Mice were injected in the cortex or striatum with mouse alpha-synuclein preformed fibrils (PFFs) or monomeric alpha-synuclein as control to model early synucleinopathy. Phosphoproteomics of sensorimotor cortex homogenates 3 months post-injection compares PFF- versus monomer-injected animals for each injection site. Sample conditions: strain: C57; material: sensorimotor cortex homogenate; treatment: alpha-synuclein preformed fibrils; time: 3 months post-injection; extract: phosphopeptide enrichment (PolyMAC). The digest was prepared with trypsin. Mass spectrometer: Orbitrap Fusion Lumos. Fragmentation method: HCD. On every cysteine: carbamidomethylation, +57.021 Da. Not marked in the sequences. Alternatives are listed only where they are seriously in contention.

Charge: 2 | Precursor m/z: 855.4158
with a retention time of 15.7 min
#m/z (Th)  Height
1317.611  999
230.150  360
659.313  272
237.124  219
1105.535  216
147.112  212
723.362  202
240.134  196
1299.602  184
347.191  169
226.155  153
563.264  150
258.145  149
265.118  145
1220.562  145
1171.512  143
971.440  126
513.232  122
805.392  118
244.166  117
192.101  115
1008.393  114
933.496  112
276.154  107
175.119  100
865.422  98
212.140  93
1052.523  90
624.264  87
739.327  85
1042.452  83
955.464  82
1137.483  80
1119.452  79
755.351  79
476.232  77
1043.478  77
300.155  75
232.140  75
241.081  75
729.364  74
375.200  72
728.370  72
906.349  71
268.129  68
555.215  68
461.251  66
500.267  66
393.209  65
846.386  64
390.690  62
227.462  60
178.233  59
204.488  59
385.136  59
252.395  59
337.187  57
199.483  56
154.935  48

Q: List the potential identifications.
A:
* YTKPN[Deamidated]GDKELSEAEK, 99%

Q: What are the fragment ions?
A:
y1: 147.11
int. TK-H2O: 212.14
int. KP: 226.16
int. TK: 230.15
a2: 237.12
y2-H2O: 258.15
b2: 265.12
y2: 276.15
y3: 347.19
b3-H2O: 375.20
int. PN[Deamidated]GD: 385.14
b3: 393.21
y4: 476.23
int. PN[Deamidated]GDK: 513.23
y5: 563.26
y12^2: 659.31
y13^2: 723.36
y7: 805.39
y8: 933.50
y10: 1105.54
y11: 1220.56
y12-H2O: 1299.60
y12: 1317.61

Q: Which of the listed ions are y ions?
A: y1, y2, y3, y4, y5, y7, y8, y10, y11, y12 and y13.

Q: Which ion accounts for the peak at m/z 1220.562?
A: For m/z 1220.562, the assignment is y11: the last 11 residues (NGDKELSEAEK), charge 1+.

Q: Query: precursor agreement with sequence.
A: We calculate m/z 855.4151, so the error is +0.9 ppm.

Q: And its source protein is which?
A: Protein O-GlcNAcase (Oga, Q9EQQ9), residues 805 to 819.